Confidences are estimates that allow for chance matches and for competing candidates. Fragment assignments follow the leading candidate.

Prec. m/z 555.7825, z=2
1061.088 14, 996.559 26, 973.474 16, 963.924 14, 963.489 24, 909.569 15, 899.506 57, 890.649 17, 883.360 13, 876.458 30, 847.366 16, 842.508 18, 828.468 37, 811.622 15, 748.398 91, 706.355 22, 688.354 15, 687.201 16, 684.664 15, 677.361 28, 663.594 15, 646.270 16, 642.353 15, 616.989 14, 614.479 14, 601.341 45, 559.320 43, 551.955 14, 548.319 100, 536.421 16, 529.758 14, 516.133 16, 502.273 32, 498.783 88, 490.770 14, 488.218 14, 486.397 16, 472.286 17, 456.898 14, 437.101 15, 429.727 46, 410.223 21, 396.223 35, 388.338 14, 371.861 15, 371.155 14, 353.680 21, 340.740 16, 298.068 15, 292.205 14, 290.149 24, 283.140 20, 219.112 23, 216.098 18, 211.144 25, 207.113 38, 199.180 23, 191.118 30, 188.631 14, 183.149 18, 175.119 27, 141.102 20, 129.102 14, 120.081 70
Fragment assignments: y4 (548.319), y6 (748.398), imm(F) (120.081), y7-H2O++ (429.727), a2 (207.113), y7 (876.458), y5 (677.361), y1 (175.119), y8 (963.489)
Likeliest peptide: FSQAEPLYR, 0.99
PTMs: none; Theoretical neutral mass: 1109.5506 Da; Precursor mass error: -0.1 ppm; Intensity explained: 28%; Bonds covered: 6 of 8; From protein: SAM domain-containing protein (CHLRE_16g687966v5, A0A2K3CW66); Position in protein: 1166-1174; Observed mass: 1109.550 Da; Order not shown by the fragments: P6-Y8
Further peaks fit a co-eluting peptide: LPANLVQAQR [z=2] - b2 (211.144), b4 (396.223), y4 (502.273), y5 (601.341), y7 (828.468), y8 (899.506), y9 (996.559)

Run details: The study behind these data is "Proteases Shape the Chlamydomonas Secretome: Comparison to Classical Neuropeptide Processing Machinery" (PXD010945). Species of origin: Chlamydomonas reinhardtii. Conditions of this sample: material: soluble secretome of mating gametes; extract: SDS-PAGE gel slice, tryptic digest. Digestion: trypsin. MS used: Orbitrap Fusion.